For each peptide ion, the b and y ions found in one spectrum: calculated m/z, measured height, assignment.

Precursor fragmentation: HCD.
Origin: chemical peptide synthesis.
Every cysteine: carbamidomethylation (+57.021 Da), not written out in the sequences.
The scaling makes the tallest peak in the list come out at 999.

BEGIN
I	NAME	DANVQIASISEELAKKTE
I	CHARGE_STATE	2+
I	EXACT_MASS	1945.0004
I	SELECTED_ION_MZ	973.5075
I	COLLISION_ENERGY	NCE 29
# m/z Int. label
187.07 111 b2+
249.11 74 y2+
301.11 999 b3+
377.20 296 y3+
400.18 814 b4+
505.30 259 y4+
528.24 407 b5+
576.34 222 y5+
641.33 333 b6+
689.42 111 y6+
709.89 37 y13++
712.36 222 b7+
773.92 185 y14++
799.39 74 b8+
818.46 74 y7+
823.45 222 y15++
880.48 111 y16++
899.98 111 b17++
912.48 37 b9+
947.50 74 y8+
1034.54 370 y9+
1147.62 148 y10+
1234.65 296 y11+
1305.69 481 y12+
1418.77 111 y13+
END